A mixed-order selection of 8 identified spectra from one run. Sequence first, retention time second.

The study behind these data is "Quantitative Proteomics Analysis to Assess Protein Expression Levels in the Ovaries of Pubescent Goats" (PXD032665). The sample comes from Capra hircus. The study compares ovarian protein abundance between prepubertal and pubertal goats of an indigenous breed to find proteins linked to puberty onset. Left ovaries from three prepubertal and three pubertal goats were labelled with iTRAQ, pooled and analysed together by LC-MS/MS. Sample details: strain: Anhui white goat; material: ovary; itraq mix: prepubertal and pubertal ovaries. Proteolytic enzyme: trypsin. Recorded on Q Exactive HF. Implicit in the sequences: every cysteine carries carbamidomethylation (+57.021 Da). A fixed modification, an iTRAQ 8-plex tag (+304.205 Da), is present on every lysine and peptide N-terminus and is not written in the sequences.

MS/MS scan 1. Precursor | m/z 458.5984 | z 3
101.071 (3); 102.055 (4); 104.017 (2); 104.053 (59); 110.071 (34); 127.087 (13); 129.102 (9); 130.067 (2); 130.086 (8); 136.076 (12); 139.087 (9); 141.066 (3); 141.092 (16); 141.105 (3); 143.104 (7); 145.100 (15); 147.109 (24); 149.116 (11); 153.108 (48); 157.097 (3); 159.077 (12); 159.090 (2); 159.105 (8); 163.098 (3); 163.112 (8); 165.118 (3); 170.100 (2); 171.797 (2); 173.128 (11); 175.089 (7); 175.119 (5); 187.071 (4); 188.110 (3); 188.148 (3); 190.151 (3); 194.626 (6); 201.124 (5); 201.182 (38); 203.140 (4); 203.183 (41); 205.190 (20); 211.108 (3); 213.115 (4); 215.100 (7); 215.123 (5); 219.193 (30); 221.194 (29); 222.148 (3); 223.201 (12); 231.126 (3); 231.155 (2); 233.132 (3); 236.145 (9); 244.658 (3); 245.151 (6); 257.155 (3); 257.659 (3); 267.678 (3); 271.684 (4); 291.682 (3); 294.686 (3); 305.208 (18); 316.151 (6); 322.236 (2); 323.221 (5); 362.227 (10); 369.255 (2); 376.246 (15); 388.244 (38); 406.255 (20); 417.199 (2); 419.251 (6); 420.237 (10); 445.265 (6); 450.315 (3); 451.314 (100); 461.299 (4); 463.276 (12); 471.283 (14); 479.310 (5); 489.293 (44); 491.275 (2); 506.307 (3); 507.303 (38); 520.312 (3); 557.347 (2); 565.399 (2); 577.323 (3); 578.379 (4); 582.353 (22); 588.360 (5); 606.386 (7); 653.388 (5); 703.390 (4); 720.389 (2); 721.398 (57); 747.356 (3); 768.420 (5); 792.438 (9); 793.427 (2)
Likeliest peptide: TTVDAMK
Reliability: 0.99
Other candidates: -
Assignments: 451.314 (y1+), 104.053 (Imm-M), 721.398 (b4+), 489.293 (b2-H2O+), 507.303 (b2+), 582.353 (y2+), 406.255 (b1+), 305.208 (cleaved tag), 792.438 (b5+), 606.386 (b3+), 479.310 (a2+), 653.388 (y3+), 768.420 (y4+), 588.360 (b3-H2O+), 578.379 (a3+), 703.390 (b4-H2O+), 291.682 (y2++)
Recorded at 28.3 min

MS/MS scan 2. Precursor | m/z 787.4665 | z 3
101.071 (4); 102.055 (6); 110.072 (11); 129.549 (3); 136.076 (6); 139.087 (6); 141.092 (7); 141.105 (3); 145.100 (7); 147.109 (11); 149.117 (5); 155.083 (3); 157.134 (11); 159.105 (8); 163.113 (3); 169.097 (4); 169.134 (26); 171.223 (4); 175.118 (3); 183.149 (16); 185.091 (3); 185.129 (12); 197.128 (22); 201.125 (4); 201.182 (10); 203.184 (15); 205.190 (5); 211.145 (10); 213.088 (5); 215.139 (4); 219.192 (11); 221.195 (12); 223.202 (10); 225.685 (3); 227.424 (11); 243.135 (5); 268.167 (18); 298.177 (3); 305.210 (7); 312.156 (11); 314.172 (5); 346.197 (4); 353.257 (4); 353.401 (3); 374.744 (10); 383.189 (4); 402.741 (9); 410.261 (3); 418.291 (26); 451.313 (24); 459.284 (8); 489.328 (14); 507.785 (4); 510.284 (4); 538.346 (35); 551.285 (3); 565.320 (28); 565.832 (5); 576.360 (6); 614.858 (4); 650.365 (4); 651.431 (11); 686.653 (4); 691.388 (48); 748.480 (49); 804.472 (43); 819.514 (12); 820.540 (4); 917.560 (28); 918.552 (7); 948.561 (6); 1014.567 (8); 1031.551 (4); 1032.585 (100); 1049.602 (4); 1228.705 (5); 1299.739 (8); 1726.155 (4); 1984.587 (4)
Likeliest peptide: LASDLIDPVALEAPLSK
Reliability: 0.99
Other candidates: -
Assignments: 1032.585 (b7+), 748.480 (y4+), 691.388 (b4+), 804.472 (b5+), 538.346 (y2+), 917.560 (b6+), 418.291 (b1+), 169.134 (PV-CO internal), 451.313 (y1+), 197.128 (PV internal), 183.149 (PL-CO internal), 489.328 (b2+), 819.514 (y5+), 185.129 (AL internal), 312.156 (DPV internal), 651.431 (y3+), 157.134 (AL-CO internal), 211.145 (PL internal), 374.744 (y4++), 1014.567 (b7-H2O+), 1299.739 (b10+), 305.210 (cleaved tag), 948.561 (y6+), 576.360 (b3+), 102.055 (Imm-E), 1228.705 (b9+), 383.189 (DPVA internal), 169.097 (AP internal), 410.261 (y5++)
Recorded at 57.7 min

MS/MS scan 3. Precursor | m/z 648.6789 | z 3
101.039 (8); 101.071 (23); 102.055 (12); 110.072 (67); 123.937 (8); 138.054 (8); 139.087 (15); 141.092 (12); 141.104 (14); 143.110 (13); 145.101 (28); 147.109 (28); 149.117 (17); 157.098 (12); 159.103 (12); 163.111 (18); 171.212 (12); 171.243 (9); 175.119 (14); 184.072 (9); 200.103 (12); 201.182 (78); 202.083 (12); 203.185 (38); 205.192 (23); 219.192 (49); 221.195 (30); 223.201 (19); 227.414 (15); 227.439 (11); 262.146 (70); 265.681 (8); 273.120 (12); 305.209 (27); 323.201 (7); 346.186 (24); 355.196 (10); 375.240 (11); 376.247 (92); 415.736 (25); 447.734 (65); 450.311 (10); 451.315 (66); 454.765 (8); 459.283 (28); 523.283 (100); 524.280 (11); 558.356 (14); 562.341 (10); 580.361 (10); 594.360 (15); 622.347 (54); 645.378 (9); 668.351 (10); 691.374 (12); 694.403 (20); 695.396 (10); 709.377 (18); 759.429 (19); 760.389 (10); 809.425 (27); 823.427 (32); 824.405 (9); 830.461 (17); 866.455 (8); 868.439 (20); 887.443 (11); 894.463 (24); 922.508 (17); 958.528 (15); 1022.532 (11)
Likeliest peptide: AM[+15.9949]VSNAQLDNEK
Reliability: 0.99
Other candidates: -
Assignments: 523.283 (b2+), 376.247 (b1+), 451.315 (y1+), 622.347 (b3+), 823.427 (b5+), 459.283 (b2-CH4SO+), 305.209 (cleaved tag), 809.425 (y4+), 894.463 (b6+), 101.071 (Imm-Q), 694.403 (y3+), 759.429 (b5-CH4SO+), 709.377 (b4+), 830.461 (b6-CH4SO+), 922.508 (y5+), 594.360 (a3+), 558.356 (b3-CH4SO+), 102.055 (Imm-E), 273.120 (SNA internal), 691.374 (b4-H2O+), 1022.532 (b7+), 562.341 (y2-H2O+), 580.361 (y2+)
Recorded at 28.1 min

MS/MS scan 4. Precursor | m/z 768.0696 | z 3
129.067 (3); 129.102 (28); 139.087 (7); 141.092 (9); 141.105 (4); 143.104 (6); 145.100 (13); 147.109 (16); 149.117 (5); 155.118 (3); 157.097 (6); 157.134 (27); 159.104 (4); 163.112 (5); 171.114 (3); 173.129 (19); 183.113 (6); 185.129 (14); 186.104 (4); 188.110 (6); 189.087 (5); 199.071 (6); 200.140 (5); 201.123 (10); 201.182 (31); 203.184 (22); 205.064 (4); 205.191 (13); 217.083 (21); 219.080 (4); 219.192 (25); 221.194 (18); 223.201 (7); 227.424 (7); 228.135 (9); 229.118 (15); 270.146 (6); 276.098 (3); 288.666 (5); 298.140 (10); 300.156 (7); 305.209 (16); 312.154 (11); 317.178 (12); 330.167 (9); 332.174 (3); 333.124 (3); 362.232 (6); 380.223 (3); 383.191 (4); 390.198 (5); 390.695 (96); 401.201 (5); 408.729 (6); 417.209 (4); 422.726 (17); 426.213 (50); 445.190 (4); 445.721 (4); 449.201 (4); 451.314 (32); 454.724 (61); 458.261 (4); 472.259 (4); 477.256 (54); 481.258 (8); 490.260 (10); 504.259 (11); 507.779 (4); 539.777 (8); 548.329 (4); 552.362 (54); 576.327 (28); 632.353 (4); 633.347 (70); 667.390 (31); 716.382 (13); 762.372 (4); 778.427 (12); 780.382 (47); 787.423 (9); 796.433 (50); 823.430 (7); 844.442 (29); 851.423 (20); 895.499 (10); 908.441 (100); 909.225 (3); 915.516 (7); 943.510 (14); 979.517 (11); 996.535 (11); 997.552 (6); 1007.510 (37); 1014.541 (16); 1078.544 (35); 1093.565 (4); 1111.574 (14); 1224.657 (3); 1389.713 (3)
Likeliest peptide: GDVGM[+15.9949]AGVAIDTVEDTK
Reliability: 0.99
Other candidates: -
Assignments: 908.441 (b7+), 633.347 (b4+), 477.256 (b2+), 552.362 (y2+), 796.433 (y4+), 780.382 (b5+), 1007.510 (b8+), 1078.544 (b9+), 451.314 (y1+), 667.390 (y3+), 844.442 (b7-CH4SO+), 129.102 (VG-CO internal), 576.327 (b3+), 157.134 (AI-CO internal), 217.083 (DT internal), 851.423 (b6+), 173.129 (TV-CO internal), 1014.541 (b9-CH4SO+), 305.209 (cleaved tag), 229.118 (ID internal), 943.510 (b8-CH4SO+), 1111.574 (y7+), 185.129 (AI internal), 716.382 (b5-CH4SO+), 778.427 (y4-H2O+), 312.154 (IDT-H2O internal), 979.517 (y6-NH3+), 490.260 (y6-NH3++), 895.499 (y5+), 201.123 (TV internal), 330.167 (IDT internal), 787.423 (b6-CH4SO+), 300.156 (AID internal), 362.232 (b1+), 157.097 (VG internal), 183.113 (TV-H2O internal), 199.071 (DT-H2O internal), 189.087 (DT-CO internal), 401.201 (AIDT internal), 219.080 (M[+15.9949]A internal), 445.190 (DTVE internal), 548.329 (a3+), 762.372 (b5-H2O+), 1093.565 (y7-H2O+), 205.064 (GM[+15.9949] internal), 276.098 (GM[+15.9949]A internal), 333.124 (GM[+15.9949]AG internal), 171.114 (VA internal), 129.067 (AG internal), 1224.657 (y8+)
Recorded at 39.9 min

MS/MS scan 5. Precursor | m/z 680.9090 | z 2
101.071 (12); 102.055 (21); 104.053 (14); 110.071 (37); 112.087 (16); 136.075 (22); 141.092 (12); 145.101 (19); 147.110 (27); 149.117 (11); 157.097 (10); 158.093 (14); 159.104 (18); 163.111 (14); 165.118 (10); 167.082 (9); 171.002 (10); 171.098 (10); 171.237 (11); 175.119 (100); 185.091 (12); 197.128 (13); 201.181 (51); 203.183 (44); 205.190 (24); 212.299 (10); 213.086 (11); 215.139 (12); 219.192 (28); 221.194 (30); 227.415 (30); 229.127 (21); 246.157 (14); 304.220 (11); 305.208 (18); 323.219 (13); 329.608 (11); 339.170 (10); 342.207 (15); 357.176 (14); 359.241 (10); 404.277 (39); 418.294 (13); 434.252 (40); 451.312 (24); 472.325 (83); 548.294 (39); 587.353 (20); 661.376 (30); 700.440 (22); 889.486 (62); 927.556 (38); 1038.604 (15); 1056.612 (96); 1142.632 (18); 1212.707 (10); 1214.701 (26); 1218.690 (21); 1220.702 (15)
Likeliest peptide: ENLIDIIAR
Reliability: 0.99
Other candidates: -
Assignments: 175.119 (y1+), 472.325 (y4+), 889.486 (b5+), 434.252 (b1+), 548.294 (b2+), 927.556 (y8+), 661.376 (b3+), 700.440 (y6+), 102.055 (Imm-E), 229.127 (y2-NH3+), 587.353 (y5+), 112.087 (Imm-R-NH3), 342.207 (y6-NH3++), 246.157 (y2+), 158.093 (y1-NH3+), 359.241 (y3+)
Recorded at 53.5 min

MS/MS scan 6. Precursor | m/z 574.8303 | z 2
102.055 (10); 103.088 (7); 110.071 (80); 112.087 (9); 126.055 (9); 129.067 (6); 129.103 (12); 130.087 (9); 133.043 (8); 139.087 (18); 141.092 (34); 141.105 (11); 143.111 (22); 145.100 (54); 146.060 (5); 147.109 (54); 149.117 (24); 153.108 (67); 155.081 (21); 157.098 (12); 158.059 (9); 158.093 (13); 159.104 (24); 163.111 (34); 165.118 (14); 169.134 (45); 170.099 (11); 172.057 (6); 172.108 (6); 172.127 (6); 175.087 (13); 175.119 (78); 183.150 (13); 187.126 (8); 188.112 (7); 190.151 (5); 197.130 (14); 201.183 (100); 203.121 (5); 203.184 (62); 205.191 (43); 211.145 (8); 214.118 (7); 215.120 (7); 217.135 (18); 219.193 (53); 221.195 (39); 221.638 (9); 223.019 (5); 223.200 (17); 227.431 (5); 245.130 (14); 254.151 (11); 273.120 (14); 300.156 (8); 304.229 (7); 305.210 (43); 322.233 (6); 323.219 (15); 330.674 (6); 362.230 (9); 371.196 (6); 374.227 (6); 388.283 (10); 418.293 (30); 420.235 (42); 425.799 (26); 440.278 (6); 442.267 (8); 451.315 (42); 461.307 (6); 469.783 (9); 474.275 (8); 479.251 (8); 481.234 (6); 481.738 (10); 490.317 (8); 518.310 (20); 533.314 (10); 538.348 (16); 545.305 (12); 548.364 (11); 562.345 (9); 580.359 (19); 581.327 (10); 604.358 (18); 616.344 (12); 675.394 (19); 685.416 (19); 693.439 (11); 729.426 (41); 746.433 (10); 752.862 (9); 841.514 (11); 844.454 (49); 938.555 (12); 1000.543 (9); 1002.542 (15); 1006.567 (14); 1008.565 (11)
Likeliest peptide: DLAAAIDR
Reliability: 0.99
Other candidates: -
Assignments: 175.119 (y1+), 305.210 (cleaved tag), 420.235 (b1+), 729.426 (y7+), 675.394 (b4+), 604.358 (b3+), 273.120 (y2-NH3+), 158.093 (y1-NH3+), 545.305 (y5+), 616.344 (y6+), 841.514 (b6-H2O+), 746.433 (b5+), 533.314 (b2+), 112.087 (Imm-R-NH3), 300.156 (y6-NH3++), 474.275 (y4+)
Recorded at 35.8 min

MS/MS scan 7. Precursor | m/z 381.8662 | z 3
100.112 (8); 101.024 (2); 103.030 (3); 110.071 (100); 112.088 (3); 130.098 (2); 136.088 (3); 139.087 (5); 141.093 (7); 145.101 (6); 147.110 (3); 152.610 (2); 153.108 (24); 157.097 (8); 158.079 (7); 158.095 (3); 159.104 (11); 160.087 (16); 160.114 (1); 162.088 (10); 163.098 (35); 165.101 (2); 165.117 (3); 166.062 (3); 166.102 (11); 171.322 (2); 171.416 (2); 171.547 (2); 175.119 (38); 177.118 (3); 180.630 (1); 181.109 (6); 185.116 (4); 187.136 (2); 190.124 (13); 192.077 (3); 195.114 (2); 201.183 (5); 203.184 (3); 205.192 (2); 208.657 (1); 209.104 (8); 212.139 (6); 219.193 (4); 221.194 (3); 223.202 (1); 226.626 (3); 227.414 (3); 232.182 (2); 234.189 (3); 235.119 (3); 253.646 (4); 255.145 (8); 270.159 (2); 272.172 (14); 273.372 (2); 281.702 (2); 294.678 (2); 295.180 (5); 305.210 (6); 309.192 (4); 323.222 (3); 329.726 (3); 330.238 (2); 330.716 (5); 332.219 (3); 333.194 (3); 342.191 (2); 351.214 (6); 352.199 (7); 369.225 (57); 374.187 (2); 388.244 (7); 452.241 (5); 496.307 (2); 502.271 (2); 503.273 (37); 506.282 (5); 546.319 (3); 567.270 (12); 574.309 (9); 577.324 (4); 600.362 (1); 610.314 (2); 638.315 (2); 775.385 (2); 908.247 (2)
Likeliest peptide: M[+15.9949]DAHPPR
Reliability: 0.99
Other candidates: -
Assignments: 110.071 (Imm-H), 369.225 (y3+), 175.119 (y1+), 272.172 (y2+), 567.270 (b2+), 209.104 (AH internal), 255.145 (y2-NH3+), 352.199 (y3-NH3+), 351.214 (y3-H2O+), 181.109 (AH-CO internal), 506.282 (y4+), 452.241 (b1+), 185.116 (y3++), 253.646 (y4++), 577.324 (y5+), 112.088 (Imm-R-NH3), 158.095 (y1-NH3+), 235.119 (HP internal), 195.114 (PP internal), 638.315 (b3+), 610.314 (a3+), 775.385 (b4+)
Recorded at 13.1 min

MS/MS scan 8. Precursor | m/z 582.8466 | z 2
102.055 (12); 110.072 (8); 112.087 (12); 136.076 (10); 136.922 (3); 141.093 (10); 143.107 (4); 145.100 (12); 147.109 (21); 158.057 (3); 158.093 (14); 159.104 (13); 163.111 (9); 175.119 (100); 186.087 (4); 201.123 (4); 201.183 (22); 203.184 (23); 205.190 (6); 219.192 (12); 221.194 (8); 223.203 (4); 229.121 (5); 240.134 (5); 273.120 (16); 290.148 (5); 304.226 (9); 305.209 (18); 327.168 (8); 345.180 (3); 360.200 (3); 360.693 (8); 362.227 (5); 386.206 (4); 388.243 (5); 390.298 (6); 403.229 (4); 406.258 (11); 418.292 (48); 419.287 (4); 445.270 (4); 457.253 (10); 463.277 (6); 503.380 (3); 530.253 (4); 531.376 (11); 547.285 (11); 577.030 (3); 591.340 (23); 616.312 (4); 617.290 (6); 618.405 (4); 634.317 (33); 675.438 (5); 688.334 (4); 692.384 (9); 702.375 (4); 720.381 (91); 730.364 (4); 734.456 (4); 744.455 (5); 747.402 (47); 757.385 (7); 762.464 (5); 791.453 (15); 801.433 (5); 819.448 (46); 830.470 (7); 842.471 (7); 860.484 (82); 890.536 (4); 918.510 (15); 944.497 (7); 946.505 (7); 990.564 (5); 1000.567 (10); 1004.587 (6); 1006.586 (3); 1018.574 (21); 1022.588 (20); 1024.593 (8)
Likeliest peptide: LLSGSLDR
Reliability: 0.99
Other candidates: -
Assignments: 175.119 (y1+), 418.292 (b1+), 747.402 (y7+), 634.317 (y6+), 273.120 (y2-NH3+), 158.093 (y1-NH3+), 112.087 (Imm-R-NH3), 547.285 (y5+), 531.376 (b2+), 390.298 (a1+), 617.290 (y6-NH3+), 744.455 (b5-H2O+), 290.148 (y2+), 762.464 (b5+), 675.438 (b4+), 990.564 (b7+), 403.229 (y3+), 530.253 (y5-NH3+), 616.312 (y6-H2O+), 386.206 (y3-NH3+), 618.405 (b3+), 730.364 (y7-NH3+), 503.380 (a2+)
Recorded at 39.3 min